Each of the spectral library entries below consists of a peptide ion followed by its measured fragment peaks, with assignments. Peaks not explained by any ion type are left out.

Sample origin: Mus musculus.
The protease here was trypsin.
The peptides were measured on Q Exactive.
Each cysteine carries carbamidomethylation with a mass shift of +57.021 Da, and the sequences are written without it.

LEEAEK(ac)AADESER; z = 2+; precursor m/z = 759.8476
126.091	16	K(ac)-NH3 immonium
175.119	8	y1
215.139	47	a2
243.133	46	b2
330.129	8	int. EEA
372.174	10	b3
391.192	12	y3
520.235	12	y4
706.299	51	y6
777.334	100	y7
947.439	28	y8
1076.488	26	y9
1147.522	23	y10
1276.555	14	y11
Est. probability: 99%

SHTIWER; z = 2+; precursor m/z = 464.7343
110.071	20	H immonium
159.091	2	W immonium
175.119	18	y1
197.103	14	a2
207.088	5	b2-H2O
225.098	74	b2
239.113	2	int. HT
287.134	1	y2-NH3
304.161	2	y2
308.134	6	b3-H2O
316.129	2	int. WE
326.145	8	b3
421.219	7	y6²⁺
455.729	15	parent-H2O²⁺
473.214	7	y3-NH3
490.240	16	y3
603.323	37	y4
686.362	15	y5-H2O
704.371	100	y5
823.419	22	y6-H2O
Est. probability: 99%

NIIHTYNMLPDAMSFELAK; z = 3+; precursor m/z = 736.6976
104.053	13	M immonium
110.071	15	H immonium
120.081	18	F immonium
129.102	34	y1-H2O
130.086	5	y1-NH3
136.076	10	Y immonium
147.112	10	y1
185.092	4	int. PD-CO
200.139	8	a2
213.086	12	int. PD
218.150	3	y2
228.134	3	b2
251.149	4	int. IH
284.123	17	int. PDA
331.232	3	y3
415.163	4	int. PDAM
460.276	4	y4
478.276	4	b4
554.769	5	y10²⁺
579.323	5	b5
607.345	6	y5
694.375	16	y6
742.385	5	b6
825.417	5	y7
856.430	51	b7
896.452	20	y8
959.472	4	a8
987.467	74	b8
1011.478	19	y9
1100.549	5	b9
1101.561	6	b9+i
1108.532	100	y10
Est. probability: 99%